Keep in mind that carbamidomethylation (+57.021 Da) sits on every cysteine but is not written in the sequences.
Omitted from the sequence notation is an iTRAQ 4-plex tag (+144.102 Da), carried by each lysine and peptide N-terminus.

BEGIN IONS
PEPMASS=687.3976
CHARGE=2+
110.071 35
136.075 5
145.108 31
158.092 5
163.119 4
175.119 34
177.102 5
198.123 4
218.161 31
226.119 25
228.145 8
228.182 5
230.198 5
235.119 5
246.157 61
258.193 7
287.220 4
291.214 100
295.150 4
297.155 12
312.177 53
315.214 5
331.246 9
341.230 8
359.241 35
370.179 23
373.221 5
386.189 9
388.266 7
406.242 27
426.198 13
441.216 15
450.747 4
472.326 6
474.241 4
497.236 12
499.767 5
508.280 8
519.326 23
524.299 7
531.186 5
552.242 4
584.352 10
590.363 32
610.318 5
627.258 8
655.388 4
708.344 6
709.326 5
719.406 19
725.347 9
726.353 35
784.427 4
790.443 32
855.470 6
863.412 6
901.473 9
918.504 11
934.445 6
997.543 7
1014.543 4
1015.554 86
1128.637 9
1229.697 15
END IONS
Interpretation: TLPQAEALDK (very strong, 99%)
Molecular formula: C55[13C]6H104N14[15N]2O19 | Calculated mass: 1372.7806 Da | Mass error: +0.1 ppm | Share of listed intensity explained: 64% | Backbone bonds with an ion: 9 of 9 | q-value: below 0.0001 | Protein: GTP:AMP phosphotransferase AK3, mitochondrial (Ak3, Q9WTP7) | Protein positions: 95-104 | Protein's organism: Mus musculus | Measured neutral mass: 1372.781 Da
Peak identities: 145.11 whole tag, 198.12 PQ-CO internal, 218.16 a(1)+, 226.12 PQ internal, 246.16 b(1)+, 291.21 y(1)+, 297.16 PQA internal, 331.25 a(2)+, 341.23 b(2)-H2O+, 359.24 b(2)+, 406.24 y(2)+, 426.20 PQAE internal, 450.75 y(7)-H2O++, 497.24 PQAEA internal, 499.77 y(8)-NH3++, 508.28 y(8)++, 519.33 y(3)+, 584.35 b(4)+, 590.36 y(4)+, 610.32 PQAEAL internal, 655.39 b(5)+, 719.41 y(5)+, 784.43 b(6)+, 790.44 y(6)+, 855.47 b(7)+, 901.47 y(7)-NH3+, 918.50 y(7)+, 997.54 y(8)-H2O+, 1015.55 y(8)+, 1128.64 y(9)+

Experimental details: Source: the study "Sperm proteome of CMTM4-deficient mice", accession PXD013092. Derived from Mus musculus. Experimental condition: material: sperm; itraq mix: Cmtm4 knockout and wild type. enzyme=trypsin. Mass spectrometer used: Q Exactive.